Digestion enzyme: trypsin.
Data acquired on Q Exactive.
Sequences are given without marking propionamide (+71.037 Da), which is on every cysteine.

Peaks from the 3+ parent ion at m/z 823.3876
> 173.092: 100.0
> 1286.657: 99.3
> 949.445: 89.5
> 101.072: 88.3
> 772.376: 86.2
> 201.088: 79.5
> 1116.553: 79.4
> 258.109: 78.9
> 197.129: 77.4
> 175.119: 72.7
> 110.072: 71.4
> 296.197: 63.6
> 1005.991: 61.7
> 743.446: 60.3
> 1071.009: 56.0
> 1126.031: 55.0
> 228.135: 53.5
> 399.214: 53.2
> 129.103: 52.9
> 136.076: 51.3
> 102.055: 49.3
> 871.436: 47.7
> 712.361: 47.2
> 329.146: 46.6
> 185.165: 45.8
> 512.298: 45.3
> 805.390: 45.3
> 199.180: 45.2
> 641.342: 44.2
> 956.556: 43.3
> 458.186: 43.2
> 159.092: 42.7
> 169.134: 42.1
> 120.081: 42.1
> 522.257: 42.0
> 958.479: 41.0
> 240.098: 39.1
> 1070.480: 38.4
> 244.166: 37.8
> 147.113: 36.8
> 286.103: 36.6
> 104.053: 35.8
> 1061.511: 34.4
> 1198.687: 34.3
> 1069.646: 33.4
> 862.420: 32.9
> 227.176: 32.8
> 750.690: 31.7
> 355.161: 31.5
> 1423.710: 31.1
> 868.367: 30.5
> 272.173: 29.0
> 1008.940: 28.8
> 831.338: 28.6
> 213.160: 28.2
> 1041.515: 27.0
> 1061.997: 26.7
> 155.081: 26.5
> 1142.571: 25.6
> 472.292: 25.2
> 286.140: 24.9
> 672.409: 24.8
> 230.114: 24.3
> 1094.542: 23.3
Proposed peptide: AEQELCNWHGLGTSVMEISHR
Confidence in the match: 99%
Mods: only the fixed ones
Mass error: +1.5 ppm
Bonds covered: 16 of 20
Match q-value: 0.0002
Measured neutral mass: 2467.141 Da
Stretches of unproven order: A1-E2, G10-L11, G12-T13, S19-H20
Fragment annotation: 101.072 (immonium Q), 102.055 (immonium E), 104.053 (immonium M), 110.072 (immonium H), 159.092 (immonium W), 173.092 (a2), 175.119 (y1), 201.088 (b2), 228.135 (GLG internal), 230.114 (EQ-CO internal), 240.098 (EQ-H2O internal), 258.109 (EQ internal), 329.146 (b3), 399.214 (y3), 458.186 (b4), 512.298 (y4), 641.342 (y5), 712.361 (y13 2+), 772.376 (y6), 805.390 (y14 2+), 862.420 (y15 2+), 871.436 (y7), 949.445 (y16 2+), 958.479 (y8), 1005.991 (y17 2+), 1041.515 (y9-H2O), 1061.511 (y18-H2O 2+), 1061.997 (y18-NH3 2+), 1070.480 (b19-NH3 2+), 1116.553 (y10), 1126.031 (y19-NH3 2+), 1286.657 (y12), 1423.710 (y13)